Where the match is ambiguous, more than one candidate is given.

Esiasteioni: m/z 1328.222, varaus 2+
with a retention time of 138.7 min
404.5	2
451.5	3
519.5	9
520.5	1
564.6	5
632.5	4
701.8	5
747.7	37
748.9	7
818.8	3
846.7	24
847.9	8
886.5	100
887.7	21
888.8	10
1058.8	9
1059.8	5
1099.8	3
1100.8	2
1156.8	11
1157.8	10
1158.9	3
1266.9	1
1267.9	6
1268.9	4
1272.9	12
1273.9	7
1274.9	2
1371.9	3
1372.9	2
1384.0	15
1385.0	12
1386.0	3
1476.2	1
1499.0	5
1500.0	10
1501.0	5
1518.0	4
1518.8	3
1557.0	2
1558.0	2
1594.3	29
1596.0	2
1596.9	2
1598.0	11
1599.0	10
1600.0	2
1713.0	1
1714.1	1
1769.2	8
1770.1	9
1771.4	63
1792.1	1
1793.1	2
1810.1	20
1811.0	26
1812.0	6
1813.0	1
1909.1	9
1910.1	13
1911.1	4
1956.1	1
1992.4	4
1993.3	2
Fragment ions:
- y1 +K(tmtpro), 451.5
- y2 +L, 564.6
- y3 +H, 701.8
- y6 +PDW, 1099.8
- y7 +G, 1156.8
- y9 +VQ, 1384.0
- y10 +D, 1499.0
- y11 +V, 1598.0
- y12 +D, 1713.0
- y13 +P, 1810.1
- y14 +V, 1909.1
- b1 +(tmtpro)-V, 404.5
- b2 +D, 519.5
- b3 +I, 632.5
- b4 +D, 747.7
- b5 +V, 846.7
- b7 +PD, 1058.8
- b8 +V, 1157.8
- b9 +D, 1272.9
- b10 +V, 1371.9
- b11 +Q, 1500.0
- b12 +G, 1557.0
- b14 +PD, 1769.2
- y8-H2O, 1266.9
- y8-NH3, 1267.9
- y13-H2O, 1792.1
- y13-NH3, 1793.1
- a5, 818.8
- b2 isotope, 520.5
- b5 isotope, 847.9
- b7 isotope, 1059.8
- y6 isotope, 1100.8
- b8 isotope, 1158.9
- y8-NH3 isotope, 1268.9
- b9 isotope, 1273.9
- b10 isotope, 1372.9
- y9 isotope, 1385.0
- b11 isotope, 1501.0
- b12 isotope, 1558.0
- y11 isotope, 1599.0
- y12 isotope, 1714.1
- b14 isotope, 1770.1
- y13 isotope, 1811.0
- y14 isotope, 1910.1
Putative peptide: (tmtpro)-VDIDVPDVDVQGPDWHLK(tmtpro) - firm
Mods: a TMTpro tag on the N-terminus and a TMTpro tag on K18; Calculated monoisotopic mass: 2654.4201 Da; Backbone bonds with an ion: 16 of 17; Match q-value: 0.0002; Protein match: Neuroblast differentiation-associated protein AHNAK (AHNAK, Q09666); Measured neutral mass: 2654.429 Da

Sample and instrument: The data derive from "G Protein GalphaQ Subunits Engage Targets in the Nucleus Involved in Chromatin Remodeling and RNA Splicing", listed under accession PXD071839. Sample: Homo sapiens. Sample details: strain: HEK293A; material: cells; extract: streptavidin pulldown of biotinylated proteins; multiplexed conditions: Galphaq(Q209L)-TurboID, Galphaq(wild type)-TurboID, TurboID-CaaX control. The digest was prepared with trypsin. Acquired on Orbitrap Fusion with CID. Fragment masses are of low resolution, good to about 0.5 m/z.